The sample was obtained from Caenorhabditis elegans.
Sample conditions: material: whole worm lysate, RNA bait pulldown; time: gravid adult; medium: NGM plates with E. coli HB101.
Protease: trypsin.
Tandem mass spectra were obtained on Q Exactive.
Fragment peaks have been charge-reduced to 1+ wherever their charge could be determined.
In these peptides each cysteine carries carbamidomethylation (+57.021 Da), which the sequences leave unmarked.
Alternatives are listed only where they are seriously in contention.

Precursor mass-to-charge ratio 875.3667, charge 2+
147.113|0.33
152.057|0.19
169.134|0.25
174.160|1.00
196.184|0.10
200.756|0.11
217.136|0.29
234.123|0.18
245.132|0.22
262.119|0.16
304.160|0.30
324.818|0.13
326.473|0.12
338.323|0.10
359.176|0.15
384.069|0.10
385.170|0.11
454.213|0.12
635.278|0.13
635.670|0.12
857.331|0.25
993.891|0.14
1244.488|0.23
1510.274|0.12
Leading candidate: LMNFNCLNCEFCK
How sure: confident
Chemical formula: C73H112N20O22S4
Theoretical neutral mass: 1748.7143 Da
Error: +2.6 ppm
From protein: Alcohol dehydrogenase 1 (adh-1, Q17334)
Stretches of unproven order: L1-M2, N5-L7, N8-E10, F11-C12
Peak annotations: 147.11 y1; 454.21 y3; 857.33 y6; 1244.49 y9; 245.13 b2; 359.18 b3; 217.14 a2